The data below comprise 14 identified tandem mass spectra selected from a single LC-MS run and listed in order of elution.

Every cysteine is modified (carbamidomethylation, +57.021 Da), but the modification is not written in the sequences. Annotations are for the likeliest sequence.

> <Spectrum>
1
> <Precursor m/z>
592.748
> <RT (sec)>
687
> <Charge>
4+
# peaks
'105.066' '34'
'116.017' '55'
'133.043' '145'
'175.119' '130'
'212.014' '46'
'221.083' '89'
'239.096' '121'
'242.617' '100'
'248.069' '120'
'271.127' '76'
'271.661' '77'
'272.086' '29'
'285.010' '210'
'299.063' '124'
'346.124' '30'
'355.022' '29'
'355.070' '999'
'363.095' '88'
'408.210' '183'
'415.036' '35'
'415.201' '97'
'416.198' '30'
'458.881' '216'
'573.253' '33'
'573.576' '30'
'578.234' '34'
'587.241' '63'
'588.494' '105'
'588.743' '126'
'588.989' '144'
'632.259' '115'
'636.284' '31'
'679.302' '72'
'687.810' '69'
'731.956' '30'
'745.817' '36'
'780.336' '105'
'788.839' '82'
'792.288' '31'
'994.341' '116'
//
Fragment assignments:
175.12: y1 +R
578.23: y4 +NCE
416.20: y6²⁺ +PR
687.81: y11²⁺
458.88: y11³⁺
788.84: y13²⁺ +SD
415.20: b4
632.26: b6 +CG
792.29: b7 +C
994.34: b9 +SD
731.96: b19³⁺
679.30: y11-NH3²⁺
780.34: y13-NH3²⁺
588.49: p-NH3⁴⁺
363.10: internal-CSD
133.04: imm(C(cam))
588.74: p-NH3⁴⁺ isotope
588.99: p-NH3⁴⁺ 2nd isotope
Interpretation: RGSNCGCSDSGENRPRNCER (confidence 0.90)
Share of listed intensity explained: 40%; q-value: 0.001; Precursor neutral mass: 2366.963 Da

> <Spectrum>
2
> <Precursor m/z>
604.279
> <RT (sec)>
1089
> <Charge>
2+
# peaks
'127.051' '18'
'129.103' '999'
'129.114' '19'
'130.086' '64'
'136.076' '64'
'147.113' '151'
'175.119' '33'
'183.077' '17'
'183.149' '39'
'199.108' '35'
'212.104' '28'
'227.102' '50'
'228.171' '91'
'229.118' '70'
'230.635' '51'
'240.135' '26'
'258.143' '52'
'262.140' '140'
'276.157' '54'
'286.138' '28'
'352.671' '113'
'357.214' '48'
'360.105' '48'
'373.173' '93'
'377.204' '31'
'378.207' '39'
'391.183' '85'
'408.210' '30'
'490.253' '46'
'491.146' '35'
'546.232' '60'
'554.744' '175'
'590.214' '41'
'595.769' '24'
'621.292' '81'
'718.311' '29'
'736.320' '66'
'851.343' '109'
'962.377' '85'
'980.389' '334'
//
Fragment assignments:
147.11: y1 +K
262.14: y2 +D
391.18: y3 +E
490.25: y4 +V
621.29: y5 +M
736.32: y6 +D
851.34: y7 +D
980.39: y8 +E
554.74: y9²⁺ +K
228.17: b2 +VK
357.21: b3 +E
718.31: b6 +DDM
129.10: y1-H2O
130.09: y1-NH3
373.17: y3-H2O
962.38: y8-H2O
546.23: y9-NH3²⁺
595.77: p-NH3²⁺
229.12: internal-VE
240.14: internal-KE-H2O
258.14: internal-KE
360.11: internal-EDD
491.15: internal-EDDM
Interpretation: VKEDDMVEDK (confidence 0.99)
Share of listed intensity explained: 81%; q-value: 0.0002; Precursor neutral mass: 1206.543 Da

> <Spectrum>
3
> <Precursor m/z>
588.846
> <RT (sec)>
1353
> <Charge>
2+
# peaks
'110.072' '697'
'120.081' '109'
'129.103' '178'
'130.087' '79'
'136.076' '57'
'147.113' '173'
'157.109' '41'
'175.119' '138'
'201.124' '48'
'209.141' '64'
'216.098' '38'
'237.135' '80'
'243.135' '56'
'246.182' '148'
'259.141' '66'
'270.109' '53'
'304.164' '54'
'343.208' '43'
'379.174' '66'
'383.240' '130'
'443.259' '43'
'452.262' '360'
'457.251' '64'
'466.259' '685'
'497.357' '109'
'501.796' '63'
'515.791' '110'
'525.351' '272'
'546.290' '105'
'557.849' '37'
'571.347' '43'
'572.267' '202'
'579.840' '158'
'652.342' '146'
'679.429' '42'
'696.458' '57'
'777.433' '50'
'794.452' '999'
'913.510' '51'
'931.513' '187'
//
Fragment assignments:
147.11: y1 +K
246.18: y2 +V
383.24: y3 +H
652.34: y6 +PGD
525.35: b5
679.43: b7 +PG
794.45: b8 +D
931.51: b9 +H
466.26: b9²⁺
515.79: b10²⁺ +V
129.10: y1-H2O
130.09: y1-NH3
452.26: y9-H2O²⁺
501.80: y10-H2O²⁺
777.43: b8-NH3
457.25: b9-H2O²⁺
497.36: a5
579.84: p-H2O²⁺
209.14: internal-HV-CO
237.14: internal-HV
270.11: internal-PGD
110.07: imm(H)
Interpretation: RVIGVPGDHVK (confidence 0.99)
Share of listed intensity explained: 79%; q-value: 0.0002; Precursor neutral mass: 1175.677 Da

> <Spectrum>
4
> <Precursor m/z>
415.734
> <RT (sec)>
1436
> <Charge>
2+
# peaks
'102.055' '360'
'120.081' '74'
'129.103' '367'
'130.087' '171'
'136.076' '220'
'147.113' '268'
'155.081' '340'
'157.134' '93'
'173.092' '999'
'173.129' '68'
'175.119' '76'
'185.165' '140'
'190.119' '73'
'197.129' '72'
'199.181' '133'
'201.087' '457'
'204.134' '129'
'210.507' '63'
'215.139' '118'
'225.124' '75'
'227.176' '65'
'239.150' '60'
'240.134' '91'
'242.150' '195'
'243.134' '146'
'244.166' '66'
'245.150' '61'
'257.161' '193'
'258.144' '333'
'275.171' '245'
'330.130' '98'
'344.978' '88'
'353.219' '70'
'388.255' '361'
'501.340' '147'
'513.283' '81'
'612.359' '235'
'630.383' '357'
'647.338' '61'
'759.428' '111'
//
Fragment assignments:
147.11: y1 +K
275.17: y2 +Q
388.26: y3 +L
501.34: y4 +I
630.38: y5 +E
759.43: y6 +E
201.09: b2 +AE
330.13: b3 +E
129.10: y1-H2O
130.09: y1-NH3
257.16: y2-H2O
258.14: y2-NH3
173.09: a2
199.18: internal-IL-CO
215.14: internal-EI-CO
225.12: internal-EI-H2O
227.18: internal-IL
242.15: internal-LQ
243.13: internal-EI
102.06: imm(E)
Interpretation: AEEILQK (confidence 0.99)
Share of listed intensity explained: 71%; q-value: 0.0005; Precursor neutral mass: 829.453 Da

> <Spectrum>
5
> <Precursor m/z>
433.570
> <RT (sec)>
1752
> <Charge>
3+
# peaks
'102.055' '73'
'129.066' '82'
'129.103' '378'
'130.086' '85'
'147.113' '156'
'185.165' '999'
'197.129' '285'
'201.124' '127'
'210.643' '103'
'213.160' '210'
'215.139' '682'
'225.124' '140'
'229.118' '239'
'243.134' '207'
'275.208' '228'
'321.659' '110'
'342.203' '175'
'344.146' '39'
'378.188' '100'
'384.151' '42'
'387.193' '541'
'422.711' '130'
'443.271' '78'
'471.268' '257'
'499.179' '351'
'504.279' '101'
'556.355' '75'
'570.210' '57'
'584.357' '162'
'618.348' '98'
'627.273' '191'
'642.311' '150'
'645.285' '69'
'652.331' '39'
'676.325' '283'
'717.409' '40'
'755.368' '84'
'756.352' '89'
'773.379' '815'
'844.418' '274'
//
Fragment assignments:
147.11: y1 +K
275.21: y2 +K
504.28: y4 +ND
676.33: y6 +GD
773.38: y7 +P
387.19: y7²⁺
844.42: y8 +A
422.71: y8²⁺
213.16: b2 +LV
342.20: b3 +E
129.10: y1-H2O
130.09: y1-NH3
755.37: y7-H2O
756.35: y7-NH3
378.19: y7-H2O²⁺
185.17: a2
201.12: internal-VE-CO
215.14: internal-EI-CO
225.12: internal-EI-H2O
229.12: internal-VE
243.13: internal-EI
384.15: internal-PGDN
499.18: internal-PGDND
627.27: internal-PGDNDK
102.06: imm(E)
Interpretation: LVEIAPGDNDKK (confidence 0.99)
Share of listed intensity explained: 80%; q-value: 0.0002; Precursor neutral mass: 1297.688 Da

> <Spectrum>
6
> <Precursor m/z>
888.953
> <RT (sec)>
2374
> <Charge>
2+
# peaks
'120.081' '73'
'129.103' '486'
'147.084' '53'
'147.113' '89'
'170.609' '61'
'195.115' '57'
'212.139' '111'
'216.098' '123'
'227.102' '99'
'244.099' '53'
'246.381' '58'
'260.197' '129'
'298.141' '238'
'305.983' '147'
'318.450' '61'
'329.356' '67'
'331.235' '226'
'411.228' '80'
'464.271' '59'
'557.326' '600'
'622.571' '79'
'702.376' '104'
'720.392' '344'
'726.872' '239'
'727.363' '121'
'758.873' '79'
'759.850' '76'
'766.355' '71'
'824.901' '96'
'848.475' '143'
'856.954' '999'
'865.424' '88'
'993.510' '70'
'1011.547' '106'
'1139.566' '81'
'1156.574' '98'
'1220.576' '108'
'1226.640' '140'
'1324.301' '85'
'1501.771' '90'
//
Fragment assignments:
147.11: y1 +K
260.20: y2 +L
331.24: y3 +A
557.33: y5 +PE
720.39: y6 +Y
848.48: y7 +K
1011.55: y8 +Y
1226.64: y10 +SQ
1501.77: y13 +GAF
824.90: y14²⁺ +M[Oxidation]
766.36: b7
1220.58: b10 +YKY
129.10: y1-H2O
702.38: y6-H2O
212.14: b2-CH4SO
865.42: b8-CH4SO
993.51: b9-CH4SO
1156.57: b10-CH4SO
856.95: p-CH4SO²⁺
298.14: internal-PEA
120.08: imm(F)
Interpretation: KM[Oxidation]GAFSQYKYPEALK (confidence 0.99)
Share of listed intensity explained: 72%; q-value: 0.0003; Precursor neutral mass: 1775.891 Da

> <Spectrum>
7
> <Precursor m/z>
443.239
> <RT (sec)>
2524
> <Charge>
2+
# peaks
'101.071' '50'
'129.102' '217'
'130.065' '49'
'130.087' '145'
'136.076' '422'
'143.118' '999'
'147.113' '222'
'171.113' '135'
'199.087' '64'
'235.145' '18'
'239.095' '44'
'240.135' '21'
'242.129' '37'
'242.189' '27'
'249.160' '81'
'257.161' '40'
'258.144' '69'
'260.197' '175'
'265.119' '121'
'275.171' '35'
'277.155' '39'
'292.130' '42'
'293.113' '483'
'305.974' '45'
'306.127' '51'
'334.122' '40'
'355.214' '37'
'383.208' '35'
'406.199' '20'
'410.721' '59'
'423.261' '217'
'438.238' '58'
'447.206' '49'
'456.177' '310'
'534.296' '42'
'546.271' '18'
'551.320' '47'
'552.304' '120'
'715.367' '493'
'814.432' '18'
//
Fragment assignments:
147.11: y1 +K
260.20: y2 +L
423.26: y3 +Y
552.30: y4 +E
715.37: y5 +Y
814.43: y6 +V
171.11: b2 +AV
129.10: y1-H2O
130.09: y1-NH3
242.19: y2-H2O
534.30: y4-H2O
143.12: a2
249.16: internal-YL-CO
265.12: internal-YE-CO
277.16: internal-YL
293.11: internal-YE
406.20: internal-EYL
456.18: internal-YEY
136.08: imm(Y)
Interpretation: AVYEYLK (confidence 0.99)
Share of listed intensity explained: 83%; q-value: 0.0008; Precursor neutral mass: 884.463 Da

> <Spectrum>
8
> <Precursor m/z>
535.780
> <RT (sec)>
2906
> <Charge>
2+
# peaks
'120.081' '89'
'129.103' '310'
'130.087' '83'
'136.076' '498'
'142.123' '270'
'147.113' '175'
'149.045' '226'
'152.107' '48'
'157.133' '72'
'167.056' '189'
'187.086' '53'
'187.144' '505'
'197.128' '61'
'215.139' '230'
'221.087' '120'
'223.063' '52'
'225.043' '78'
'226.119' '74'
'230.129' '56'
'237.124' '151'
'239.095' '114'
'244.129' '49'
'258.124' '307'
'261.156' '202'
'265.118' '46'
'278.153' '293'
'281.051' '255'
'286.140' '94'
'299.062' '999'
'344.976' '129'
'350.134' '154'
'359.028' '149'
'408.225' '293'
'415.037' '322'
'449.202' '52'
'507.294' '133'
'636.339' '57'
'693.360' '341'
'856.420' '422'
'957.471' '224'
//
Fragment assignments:
147.11: y1 +K
261.16: y2 +N
408.23: y3 +F
507.29: y4 +V
636.34: y5 +E
693.36: y6 +G
856.42: y7 +Y
957.47: y8 +T
215.14: b2 +IT
129.10: y1-H2O
130.09: y1-NH3
244.13: y2-NH3
197.13: b2-H2O
187.14: a2
237.12: internal-TY-CO
265.12: internal-TY
286.14: internal-GEV
350.13: internal-YGE
449.20: internal-YGEV
120.08: imm(F)
136.08: imm(Y)
Interpretation: ITYGEVFNK (confidence 0.99)
Share of listed intensity explained: 52%; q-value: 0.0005; Precursor neutral mass: 1069.545 Da

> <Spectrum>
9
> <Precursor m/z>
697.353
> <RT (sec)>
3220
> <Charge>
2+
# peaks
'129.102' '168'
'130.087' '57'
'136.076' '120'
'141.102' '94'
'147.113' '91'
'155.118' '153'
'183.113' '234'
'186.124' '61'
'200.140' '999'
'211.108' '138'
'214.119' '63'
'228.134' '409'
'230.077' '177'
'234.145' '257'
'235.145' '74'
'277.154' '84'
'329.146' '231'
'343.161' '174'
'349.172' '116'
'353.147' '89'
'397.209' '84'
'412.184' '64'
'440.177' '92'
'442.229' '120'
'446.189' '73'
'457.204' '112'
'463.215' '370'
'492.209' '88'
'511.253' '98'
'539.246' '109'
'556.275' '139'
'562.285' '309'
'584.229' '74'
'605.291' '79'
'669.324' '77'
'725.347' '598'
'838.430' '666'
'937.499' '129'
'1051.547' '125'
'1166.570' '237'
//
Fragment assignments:
147.11: y1 +K
234.15: y2 +S
349.17: y3 +D
463.22: y4 +N
562.29: y5 +V
725.35: y6 +Y
838.43: y7 +I
937.50: y8 +V
1051.55: y9 +N
1166.57: y10 +D
228.13: b2 +NL
343.16: b3 +D
457.20: b4 +N
556.28: b5 +V
129.10: y1-H2O
130.09: y1-NH3
446.19: y4-NH3
211.11: b2-NH3
440.18: b4-NH3
539.25: b5-NH3
200.14: a2
186.12: internal-NV-CO
214.12: internal-NV
230.08: internal-DN
277.15: internal-IY
329.15: internal-DNV
442.23: internal-LDNV
492.21: internal-YVND
136.08: imm(Y)
Interpretation: NLDNVIYVNDSK (confidence 0.99)
Share of listed intensity explained: 85%; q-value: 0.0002; Precursor neutral mass: 1392.691 Da

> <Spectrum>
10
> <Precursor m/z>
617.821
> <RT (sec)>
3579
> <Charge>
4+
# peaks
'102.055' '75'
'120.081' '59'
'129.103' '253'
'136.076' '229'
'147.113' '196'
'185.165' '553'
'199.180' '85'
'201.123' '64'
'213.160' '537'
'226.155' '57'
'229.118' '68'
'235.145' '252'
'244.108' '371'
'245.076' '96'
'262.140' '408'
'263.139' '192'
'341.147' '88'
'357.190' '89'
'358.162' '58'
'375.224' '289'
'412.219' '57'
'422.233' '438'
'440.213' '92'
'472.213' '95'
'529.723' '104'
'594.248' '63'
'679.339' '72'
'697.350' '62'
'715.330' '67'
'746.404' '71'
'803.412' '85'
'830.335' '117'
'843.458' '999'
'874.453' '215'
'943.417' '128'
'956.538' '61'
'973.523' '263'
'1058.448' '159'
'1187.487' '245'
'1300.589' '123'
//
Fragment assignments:
147.11: y1 +K
746.40: y6
843.46: y7 +P
422.23: y7²⁺
956.54: y8 +I
213.16: b2 +VL
129.10: y1-H2O
412.22: b7-NH3²⁺
185.17: a2
341.15: internal-PEN
358.16: internal-LDE
440.21: internal-PENV
697.35: internal-PENVKE
102.06: imm(E)
Interpretation: VLIPKECEADLDEIPENVKEK (confidence 0.90)
Share of listed intensity explained: 47%; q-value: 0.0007; Precursor neutral mass: 2467.255 Da

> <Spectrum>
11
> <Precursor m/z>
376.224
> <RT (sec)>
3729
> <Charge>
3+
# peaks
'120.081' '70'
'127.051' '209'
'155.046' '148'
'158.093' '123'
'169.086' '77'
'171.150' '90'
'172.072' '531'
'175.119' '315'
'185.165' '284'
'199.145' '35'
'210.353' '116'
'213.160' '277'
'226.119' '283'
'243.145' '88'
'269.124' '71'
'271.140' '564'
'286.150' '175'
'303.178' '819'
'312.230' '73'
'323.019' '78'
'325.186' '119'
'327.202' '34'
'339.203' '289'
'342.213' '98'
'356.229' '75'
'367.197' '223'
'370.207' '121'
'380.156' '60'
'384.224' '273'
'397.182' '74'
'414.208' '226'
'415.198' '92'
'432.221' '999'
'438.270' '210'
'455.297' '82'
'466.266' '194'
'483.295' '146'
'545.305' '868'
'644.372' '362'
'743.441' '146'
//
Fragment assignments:
175.12: y1 +R
303.18: y2 +Q
432.22: y3 +E
545.31: y4 +I
644.37: y5 +V
743.44: y6 +V
172.07: b2 +GN
271.14: b3 +V
384.22: b4 +L
483.30: b5 +V
158.09: y1-NH3
286.15: y2-NH3
414.21: y3-H2O
415.20: y3-NH3
155.05: b2-NH3
367.20: b4-NH3
466.27: b5-NH3
243.15: a3
356.23: a4
455.30: a5
171.15: internal-VV-CO
185.17: internal-VL-CO
199.15: internal-VV
213.16: internal-VL
312.23: internal-VLV
327.20: internal-NVL
Interpretation: GNVLVVIEQR (confidence 0.99)
Share of listed intensity explained: 79%; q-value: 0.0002; Precursor neutral mass: 1125.650 Da

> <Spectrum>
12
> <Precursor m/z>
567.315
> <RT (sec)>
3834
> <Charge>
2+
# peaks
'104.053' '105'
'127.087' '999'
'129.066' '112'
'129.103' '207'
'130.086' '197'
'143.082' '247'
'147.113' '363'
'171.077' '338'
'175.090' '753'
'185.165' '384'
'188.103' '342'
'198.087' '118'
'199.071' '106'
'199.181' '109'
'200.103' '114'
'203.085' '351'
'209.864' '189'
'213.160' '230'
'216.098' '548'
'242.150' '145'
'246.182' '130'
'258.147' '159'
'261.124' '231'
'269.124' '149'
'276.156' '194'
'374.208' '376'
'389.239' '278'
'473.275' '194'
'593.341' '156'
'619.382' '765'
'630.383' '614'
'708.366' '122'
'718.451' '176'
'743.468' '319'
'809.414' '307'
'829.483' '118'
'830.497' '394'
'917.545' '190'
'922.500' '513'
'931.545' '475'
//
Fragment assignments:
147.11: y1 +K
276.16: y2 +E
389.24: y3 +I
630.38: y6 +GAI
743.47: y7 +L
830.50: y8 +S
931.55: y9 +T
203.09: b2 +AM
129.10: y1-H2O
130.09: y1-NH3
258.15: y2-H2O
175.09: a2
242.15: internal-LGA
104.05: imm(M)
Interpretation: AMTSLGAIIEK (confidence 0.99)
Share of listed intensity explained: 39%; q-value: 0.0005; Precursor neutral mass: 1132.615 Da
Another precursor seems to contribute: VIITDIYAAR, charge 2, m/z 567.83; its peaks: b2 213.16, y5 593.34, y6 708.37, y7 809.41, y8 922.50

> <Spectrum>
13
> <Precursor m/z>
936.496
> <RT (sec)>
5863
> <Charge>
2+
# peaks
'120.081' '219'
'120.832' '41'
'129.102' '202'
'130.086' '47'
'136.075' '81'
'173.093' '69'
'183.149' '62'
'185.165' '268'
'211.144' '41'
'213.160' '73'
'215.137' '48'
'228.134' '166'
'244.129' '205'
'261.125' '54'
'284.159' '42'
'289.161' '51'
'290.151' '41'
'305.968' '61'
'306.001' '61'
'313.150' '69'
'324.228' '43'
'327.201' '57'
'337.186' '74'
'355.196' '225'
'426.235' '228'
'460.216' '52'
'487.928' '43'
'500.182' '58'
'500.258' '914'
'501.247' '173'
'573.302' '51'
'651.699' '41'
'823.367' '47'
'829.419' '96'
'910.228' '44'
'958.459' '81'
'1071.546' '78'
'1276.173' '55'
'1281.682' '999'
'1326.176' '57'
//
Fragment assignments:
289.16: y2 +NR
500.26: y4 +PN
829.42: y7 +TID
958.46: y8 +E
1071.55: y9 +L
1281.68: y11 +PI
173.09: b2 +TA
244.13: b3 +A
460.22: b5-H2O
573.30: b6-H2O
183.15: internal-IP-CO
211.14: internal-IP
215.14: internal-TI
290.15: internal-AAF
324.23: internal-IPI
120.08: imm(F)
Interpretation: TAAFSIPILETIDPNNR (confidence 0.99)
Share of listed intensity explained: 57%; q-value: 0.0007; Precursor neutral mass: 1870.977 Da

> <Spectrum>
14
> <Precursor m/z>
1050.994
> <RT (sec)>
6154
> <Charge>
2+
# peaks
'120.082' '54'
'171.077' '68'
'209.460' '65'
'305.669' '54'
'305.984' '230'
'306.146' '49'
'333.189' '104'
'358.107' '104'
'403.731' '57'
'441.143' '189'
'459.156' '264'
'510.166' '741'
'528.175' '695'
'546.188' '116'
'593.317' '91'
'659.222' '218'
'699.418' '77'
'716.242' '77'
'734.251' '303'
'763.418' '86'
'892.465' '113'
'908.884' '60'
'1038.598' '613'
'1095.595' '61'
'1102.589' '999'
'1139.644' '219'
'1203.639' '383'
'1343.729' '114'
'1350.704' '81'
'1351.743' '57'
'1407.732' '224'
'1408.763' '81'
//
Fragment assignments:
333.19: y3 +GTR
593.32: y5 +IM[Oxidation]
763.42: y7 +GL
892.47: y8 +E
1102.59: y10 +PL
1203.64: y11 +T
1350.70: y12 +F
1407.73: y13 +G
699.42: y7-CH4SO
1038.60: y10-CH4SO
1139.64: y11-CH4SO
1343.73: y13-CH4SO
306.15: internal-GFT
120.08: imm(F)
Interpretation: CVDTSMGFTPLEGLIM[Oxidation]GTR (confidence 0.90)
Share of listed intensity explained: 48%; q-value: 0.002; Precursor neutral mass: 2099.973 Da

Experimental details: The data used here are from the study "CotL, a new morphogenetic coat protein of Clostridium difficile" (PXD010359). Material from Clostridioides difficile 630 was analysed. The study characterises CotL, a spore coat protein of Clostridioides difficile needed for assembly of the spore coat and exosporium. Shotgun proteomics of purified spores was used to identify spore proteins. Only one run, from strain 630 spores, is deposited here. Sample details: strain: 630; material: spores; extract: total spore proteins, urea 8 M. The digestion used trypsin. How were the spectra acquired? On Q Exactive HF, using HCD.